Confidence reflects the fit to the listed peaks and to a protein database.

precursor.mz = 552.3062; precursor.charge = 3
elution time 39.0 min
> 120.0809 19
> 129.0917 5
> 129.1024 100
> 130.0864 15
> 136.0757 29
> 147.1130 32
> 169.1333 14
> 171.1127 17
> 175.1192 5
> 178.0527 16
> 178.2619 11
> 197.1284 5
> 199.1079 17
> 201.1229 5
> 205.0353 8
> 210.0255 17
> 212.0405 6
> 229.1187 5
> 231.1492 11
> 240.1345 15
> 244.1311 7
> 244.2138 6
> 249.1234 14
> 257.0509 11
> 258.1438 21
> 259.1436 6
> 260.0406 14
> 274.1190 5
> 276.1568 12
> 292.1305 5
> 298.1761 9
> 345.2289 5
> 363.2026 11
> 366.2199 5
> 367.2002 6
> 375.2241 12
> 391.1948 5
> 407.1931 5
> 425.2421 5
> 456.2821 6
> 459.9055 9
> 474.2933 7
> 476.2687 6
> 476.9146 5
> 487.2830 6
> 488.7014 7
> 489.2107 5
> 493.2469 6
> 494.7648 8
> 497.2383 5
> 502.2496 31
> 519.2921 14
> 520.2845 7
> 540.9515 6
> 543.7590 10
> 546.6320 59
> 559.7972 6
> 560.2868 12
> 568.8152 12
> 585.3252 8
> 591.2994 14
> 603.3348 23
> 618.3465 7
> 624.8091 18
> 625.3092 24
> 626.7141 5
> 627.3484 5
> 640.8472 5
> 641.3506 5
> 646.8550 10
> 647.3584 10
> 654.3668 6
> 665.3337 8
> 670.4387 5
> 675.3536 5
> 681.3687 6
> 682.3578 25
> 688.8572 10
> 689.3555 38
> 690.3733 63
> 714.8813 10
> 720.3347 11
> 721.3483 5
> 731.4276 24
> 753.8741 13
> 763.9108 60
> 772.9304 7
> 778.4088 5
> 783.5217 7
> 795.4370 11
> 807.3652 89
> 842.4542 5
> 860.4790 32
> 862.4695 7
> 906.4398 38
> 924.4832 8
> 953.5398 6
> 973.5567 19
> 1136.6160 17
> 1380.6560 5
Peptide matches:
1. KFSGVYLEKEVVEK, probability 0.99
PTMs: none
Chemical formula: C77H123N17O23
Mass error: -0.6 ppm
Bonds covered: 12 of 13
Protein: Indolethylamine N-methyltransferase (Inmt, P40936)
Location: 211-224
Observed mass: 1653.897 Da
Residues the ladder does not order: F2-S3
Annotated peaks:
- 120.0809: immonium F
- 129.1024: y1-H2O
- 130.0864: y1-NH3
- 136.0757: immonium Y
- 147.1130: y1
- 201.1229: int. EV-CO
- 229.1187: int. EV
- 244.1311: int. SGV
- 258.1438: y2-H2O
- 259.1436: b2-NH3
- 274.1190: int. FSG-H2O
- 276.1568: y2
- 292.1305: int. FSG
- 363.2026: b3
- 366.2199: y6 2+
- 375.2241: y3
- 391.1948: int. FSGV
- 407.1931: int. SGVY
- 456.2821: y4-H2O
- 474.2933: y4
- 487.2830: y8 2+
- 519.2921: b5
- 546.6320: p-NH3 3+
- 568.8152: y9 2+
- 585.3252: y5-H2O
- 603.3348: y5
- 618.3465: y10 2+
- 640.8472: b11 2+
- 641.3506: b11 2+ isotope
- 646.8550: y11 2+
- 647.3584: y11 2+ isotope
- 665.3337: b6-NH3
- 681.3687: b12-H2O 2+
- 682.3578: b6
- 690.3733: b12 2+
- 731.4276: y6
- 763.9108: y13 2+
- 778.4088: b7-NH3
- 795.4370: b7
- 842.4542: y7-H2O
- 860.4790: y7
- 924.4832: b8
- 973.5567: y8
- 1136.6160: y9
Probable co-eluting peptide: TPVSEDMLGR/2 at m/z 552.77, with y1 175.1192, b2 199.1079, b3 298.1761, y4 476.2687, y6 720.3347, y7 807.3652, y8 906.4398

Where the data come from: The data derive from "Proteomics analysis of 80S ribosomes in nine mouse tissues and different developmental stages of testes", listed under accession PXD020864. The specimen is from Mus musculus. Proteolytic enzyme: trypsin. Acquired on Orbitrap Fusion Lumos with HCD.